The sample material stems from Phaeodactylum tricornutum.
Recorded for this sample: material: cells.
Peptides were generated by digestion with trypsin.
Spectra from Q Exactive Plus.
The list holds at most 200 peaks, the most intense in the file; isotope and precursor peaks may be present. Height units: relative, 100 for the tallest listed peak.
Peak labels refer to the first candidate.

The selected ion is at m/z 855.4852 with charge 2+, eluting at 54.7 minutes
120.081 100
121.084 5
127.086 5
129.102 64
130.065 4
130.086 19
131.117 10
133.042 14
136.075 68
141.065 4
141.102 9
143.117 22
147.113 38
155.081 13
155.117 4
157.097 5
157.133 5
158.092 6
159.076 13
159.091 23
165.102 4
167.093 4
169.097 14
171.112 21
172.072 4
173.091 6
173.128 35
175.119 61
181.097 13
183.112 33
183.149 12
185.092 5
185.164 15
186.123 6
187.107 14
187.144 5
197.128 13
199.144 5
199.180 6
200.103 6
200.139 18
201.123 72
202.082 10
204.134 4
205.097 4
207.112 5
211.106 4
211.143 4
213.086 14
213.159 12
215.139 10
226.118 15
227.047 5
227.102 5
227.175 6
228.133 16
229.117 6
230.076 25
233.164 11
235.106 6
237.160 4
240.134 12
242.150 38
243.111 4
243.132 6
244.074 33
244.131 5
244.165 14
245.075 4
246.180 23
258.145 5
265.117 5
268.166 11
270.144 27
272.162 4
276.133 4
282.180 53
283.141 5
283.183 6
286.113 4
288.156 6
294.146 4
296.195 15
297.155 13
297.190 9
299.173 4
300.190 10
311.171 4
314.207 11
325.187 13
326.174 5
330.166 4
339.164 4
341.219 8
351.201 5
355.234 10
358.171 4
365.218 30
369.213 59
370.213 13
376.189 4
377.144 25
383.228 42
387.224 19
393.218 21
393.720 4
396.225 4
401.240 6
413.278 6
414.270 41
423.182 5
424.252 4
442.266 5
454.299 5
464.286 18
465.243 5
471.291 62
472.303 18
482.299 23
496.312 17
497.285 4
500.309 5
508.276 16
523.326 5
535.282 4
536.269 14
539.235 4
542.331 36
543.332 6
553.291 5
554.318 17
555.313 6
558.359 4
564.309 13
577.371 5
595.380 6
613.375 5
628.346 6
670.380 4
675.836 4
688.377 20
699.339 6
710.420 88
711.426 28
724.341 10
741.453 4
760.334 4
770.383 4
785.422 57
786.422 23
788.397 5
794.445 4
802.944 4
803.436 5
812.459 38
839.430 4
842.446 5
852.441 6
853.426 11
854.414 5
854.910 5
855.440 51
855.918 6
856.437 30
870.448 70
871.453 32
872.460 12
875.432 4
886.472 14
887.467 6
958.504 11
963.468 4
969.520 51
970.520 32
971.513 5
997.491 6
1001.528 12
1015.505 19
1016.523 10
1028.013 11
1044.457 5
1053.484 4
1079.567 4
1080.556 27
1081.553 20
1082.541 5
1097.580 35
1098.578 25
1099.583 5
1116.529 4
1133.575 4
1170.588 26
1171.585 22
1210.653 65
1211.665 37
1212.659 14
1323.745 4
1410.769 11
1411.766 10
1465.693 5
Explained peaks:
147.113 y1 +K
246.180 y2 +V
414.270 y4 +PA
471.291 y5 +G
542.331 y6 +A
613.375 y7 +A
710.420 y8 +P
870.448 y9 +C(cam)
969.520 y10 +V
1097.580 y11 +Q
1210.653 y12 +L
1323.745 y13 +I
1410.769 y14 +S
201.123 b2 +VT
300.190 b3 +V
387.224 b4 +S
500.309 b5 +I
741.453 b7 +LQ
129.102 y1-H2O
130.086 y1-NH3
853.426 y9-NH3
183.112 b2-H2O
282.180 b3-H2O
369.213 b4-H2O
482.299 b5-H2O
595.380 b6-H2O
1080.556 b10-NH3
173.128 a2
200.103 int. AAG
226.118 int. AGP
240.134 int. PAA
268.166 int. PAV
270.144 int. TVS-H2O
288.156 int. TVS
296.195 int. SIL-H2O
297.155 int. PAAG
314.207 int. SIL
325.187 int. GPAV
341.219 int. LQV
355.234 int. ILQ
401.240 int. TVSI
413.278 int. VSIL
442.266 int. SILQ
454.299 int. ILQV
465.243 int. PAAGPA
133.042 immonium C(cam)
283.183 b3-H2O iso1
370.213 b4-H2O iso1
543.332 y6 iso1
711.426 y8 iso1
871.453 y9 iso1
872.460 y9 iso2
970.520 y10 iso1
1081.553 b10-NH3 iso1
1098.578 y11 iso1
1099.583 y11 iso2
1211.665 y12 iso1
1212.659 y12 iso2
1411.766 y14 iso1
Leading candidate: VTVSILQVC(cam)PAAGPAVK, confident
Elemental formula: C76H132N20O22S; Calculated mass: 1708.9546 Da; Precursor error: +0.7 ppm; Matched intensity: 46%; Cleavages seen: 14 of 16; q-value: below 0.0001; From protein: TATA-binding protein interacting (TIP20) domain-containing protein (PTTT1_LOCUS8438, A0A8J9X1Z0); Taxon: Phaeodactylum tricornutum; Order not shown by the fragments: V1-T2, P14-A15